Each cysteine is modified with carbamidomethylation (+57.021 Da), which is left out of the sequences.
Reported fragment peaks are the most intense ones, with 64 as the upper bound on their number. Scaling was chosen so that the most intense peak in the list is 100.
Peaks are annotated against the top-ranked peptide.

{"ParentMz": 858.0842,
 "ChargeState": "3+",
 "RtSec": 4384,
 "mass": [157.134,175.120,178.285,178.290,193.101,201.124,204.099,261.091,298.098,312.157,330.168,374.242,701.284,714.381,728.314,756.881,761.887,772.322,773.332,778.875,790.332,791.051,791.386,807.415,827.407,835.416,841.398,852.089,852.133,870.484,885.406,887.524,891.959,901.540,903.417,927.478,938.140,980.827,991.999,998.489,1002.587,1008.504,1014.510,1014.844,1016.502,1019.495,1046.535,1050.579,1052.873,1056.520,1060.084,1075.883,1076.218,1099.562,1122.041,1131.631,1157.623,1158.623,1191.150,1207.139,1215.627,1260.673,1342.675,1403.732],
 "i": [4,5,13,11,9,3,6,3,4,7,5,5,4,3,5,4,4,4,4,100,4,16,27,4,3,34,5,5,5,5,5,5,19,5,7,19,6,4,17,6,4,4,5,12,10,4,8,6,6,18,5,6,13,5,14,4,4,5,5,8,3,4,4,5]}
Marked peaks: 175.120 y1, 1019.495 y8, 778.875 y13²⁺, 835.416 y14²⁺, 891.959 y15²⁺, 927.478 y16²⁺, 991.999 y17²⁺, 1056.520 y18²⁺, 1122.041 y19²⁺, 330.168 b3, 790.332 b7, 903.417 b8, 1016.502 b9, 312.157 b3-H2O, 701.284 b6-H2O, 772.322 b7-H2O, 885.406 b8-H2O, 998.489 b9-H2O, 201.124 int(SI), 261.091 int(ME)
Leading candidate: ESIMEEALLPPVEDFPDAEERR
P(correct): 0.90
Modified residues: none
Monoisotopic mass: 2571.2163 Da
Mass error: +5.6 ppm
Share of listed intensity explained: 51%
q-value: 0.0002
Precursor neutral mass: 2571.231 Da
Order taken from the database: E1-I3, P10-D14, F15-R21

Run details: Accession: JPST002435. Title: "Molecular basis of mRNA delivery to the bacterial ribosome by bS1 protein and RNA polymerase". The sample comes from Escherichia coli. Experimental condition: fraction: peptide SEC fraction 7. The protease used was trypsin. Which instrument and fragmentation? Orbitrap Fusion Lumos and HCD.